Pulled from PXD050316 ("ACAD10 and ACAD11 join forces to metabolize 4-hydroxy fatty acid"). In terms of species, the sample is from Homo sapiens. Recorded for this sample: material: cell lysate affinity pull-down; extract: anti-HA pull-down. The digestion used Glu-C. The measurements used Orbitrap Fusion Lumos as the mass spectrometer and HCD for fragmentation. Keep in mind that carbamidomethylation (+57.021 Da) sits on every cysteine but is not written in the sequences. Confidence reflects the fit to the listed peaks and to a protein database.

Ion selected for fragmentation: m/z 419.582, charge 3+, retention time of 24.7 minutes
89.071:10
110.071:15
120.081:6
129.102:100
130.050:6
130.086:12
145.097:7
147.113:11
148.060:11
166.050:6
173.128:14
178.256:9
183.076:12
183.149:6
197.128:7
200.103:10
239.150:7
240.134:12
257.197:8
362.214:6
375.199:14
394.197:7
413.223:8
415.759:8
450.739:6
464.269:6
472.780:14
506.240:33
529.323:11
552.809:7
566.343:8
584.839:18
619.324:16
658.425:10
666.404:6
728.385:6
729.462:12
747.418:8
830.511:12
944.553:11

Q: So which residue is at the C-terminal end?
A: Glutamate (E)

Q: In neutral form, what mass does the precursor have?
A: 1255.724 Da, where the mass equals 3 times (m/z − 1.00728).

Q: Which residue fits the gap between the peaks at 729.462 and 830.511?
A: The distance between the peaks is 101.049, which fits the residue mass of threonine (T), 101.048.

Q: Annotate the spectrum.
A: {"y10-NH3^2": 584.839, "y8^2": 472.780, "b2-NH3": 183.076, "y7": 830.511, "y6": 729.462, "y8": 944.553, "y1": 148.060, "y9^2": 529.323, "y5": 658.425, "b2": 200.103, "y7^2": 415.759, "y8-NH3^2": 464.269, "y1-H2O": 130.050}

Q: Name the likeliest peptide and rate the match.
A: AQINTAKRLLE
Probability correct: 99%

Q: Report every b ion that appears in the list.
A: b2.

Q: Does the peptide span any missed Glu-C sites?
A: No, none.

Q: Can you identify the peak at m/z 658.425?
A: m/z 658.425, ion y5, the last 5 residues (KRLLE), charge 1+.